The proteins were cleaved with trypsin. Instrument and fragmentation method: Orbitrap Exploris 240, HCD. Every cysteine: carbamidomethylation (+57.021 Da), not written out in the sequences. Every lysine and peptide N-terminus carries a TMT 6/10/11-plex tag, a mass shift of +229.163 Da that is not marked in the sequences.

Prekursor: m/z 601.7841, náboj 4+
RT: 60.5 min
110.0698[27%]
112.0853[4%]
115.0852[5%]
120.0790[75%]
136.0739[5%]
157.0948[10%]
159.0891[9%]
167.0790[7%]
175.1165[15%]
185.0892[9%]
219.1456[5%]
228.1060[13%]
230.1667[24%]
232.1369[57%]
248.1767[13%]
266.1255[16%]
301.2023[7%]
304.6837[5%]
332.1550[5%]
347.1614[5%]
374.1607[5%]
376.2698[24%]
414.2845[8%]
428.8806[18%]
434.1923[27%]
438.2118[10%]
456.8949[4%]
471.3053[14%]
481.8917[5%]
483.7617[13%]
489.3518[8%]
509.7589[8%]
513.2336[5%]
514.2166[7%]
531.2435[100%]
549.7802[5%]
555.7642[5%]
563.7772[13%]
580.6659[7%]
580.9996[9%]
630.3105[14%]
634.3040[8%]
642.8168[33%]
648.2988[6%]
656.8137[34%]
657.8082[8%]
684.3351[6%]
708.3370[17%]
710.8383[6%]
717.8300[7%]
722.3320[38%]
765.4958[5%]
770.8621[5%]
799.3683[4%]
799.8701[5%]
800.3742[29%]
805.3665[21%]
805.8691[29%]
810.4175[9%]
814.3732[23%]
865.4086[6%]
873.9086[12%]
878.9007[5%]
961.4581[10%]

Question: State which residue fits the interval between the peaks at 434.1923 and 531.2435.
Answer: The gap equals 97.0512 and corresponds to proline (P), which has a residue mass of 97.0528.

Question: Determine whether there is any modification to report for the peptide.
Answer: None.

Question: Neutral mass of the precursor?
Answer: Result 2403.107 Da; calc: (m/z − 1.00728) × 4.

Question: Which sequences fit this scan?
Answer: ALGHSDRCWMPSFVPSDGR
Confidence in the match: 99%

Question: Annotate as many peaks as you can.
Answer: 110.0698 = imm H; 112.0853 = imm R-17; 120.0790 = imm F; 157.0948 = internal-PS-28; 159.0891 = imm W; 167.0790 = internal-PS-18; 175.1165 = y1; 185.0892 = internal-PS; 230.1667 = cleaved tag; 232.1369 = y2; 266.1255 = y5^2+; 301.2023 = b1; 304.6837 = b4^2+; 332.1550 = internal-PSF; 347.1614 = y3; 414.2845 = b2; 434.1923 = y4; 438.2118 = b9^3+; 471.3053 = b3; 481.8917 = b10^3+; 483.7617 = b7^2+; 513.2336 = y5-18; 514.2166 = y5-17; 531.2435 = y5; 563.7772 = b8^2+; 630.3105 = y6; 648.2988 = b9-17^2+; 656.8137 = b9^2+; 722.3320 = b10^2+; 770.8621 = b11^2+; 805.3665 = b12-18^2+; 805.8691 = b12-18^2+ M+1; 810.4175 = b6; 814.3732 = b12^2+; 878.9007 = b13-18^2+; 961.4581 = y9

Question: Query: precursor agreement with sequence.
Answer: Calc. m/z 601.7927, error -14.2 ppm.

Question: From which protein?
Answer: MKIAA1400 protein (Pcdh10, Q80TE2), residues 1004 to 1022.